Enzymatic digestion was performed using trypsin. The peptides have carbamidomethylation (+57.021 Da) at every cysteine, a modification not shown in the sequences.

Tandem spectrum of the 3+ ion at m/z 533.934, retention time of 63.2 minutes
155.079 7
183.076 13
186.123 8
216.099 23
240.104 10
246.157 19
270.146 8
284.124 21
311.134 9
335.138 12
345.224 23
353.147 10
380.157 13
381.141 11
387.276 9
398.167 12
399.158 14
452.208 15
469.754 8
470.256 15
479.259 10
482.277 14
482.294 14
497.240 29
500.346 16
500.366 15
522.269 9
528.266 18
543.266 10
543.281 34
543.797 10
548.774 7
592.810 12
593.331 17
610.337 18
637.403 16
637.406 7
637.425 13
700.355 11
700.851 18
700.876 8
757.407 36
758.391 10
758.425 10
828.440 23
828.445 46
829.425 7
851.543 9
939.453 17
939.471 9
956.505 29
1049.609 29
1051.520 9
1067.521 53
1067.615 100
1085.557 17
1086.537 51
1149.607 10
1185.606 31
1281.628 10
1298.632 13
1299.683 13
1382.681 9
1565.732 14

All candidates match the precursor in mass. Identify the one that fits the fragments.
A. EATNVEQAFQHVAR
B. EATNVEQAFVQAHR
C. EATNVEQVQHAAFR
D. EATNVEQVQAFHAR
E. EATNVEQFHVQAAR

Candidate A.

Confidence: confident
Matched peaks:
ion	m/z
b2-H2O+	183.08
y2+	246.16
b3-H2O+	284.12
y3+	345.22
b4-H2O+	398.17
y4+	482.28
b5-H2O+	497.24
y9++	543.28
y10++	592.81
y5+	610.34
y12++	700.36
y12++ 13C	700.85
y6+	757.41
y7+	828.45
y8-NH3+	939.47
y8+	956.51
y9+	1085.56
y11-NH3+	1281.63
y12-NH3+	1382.68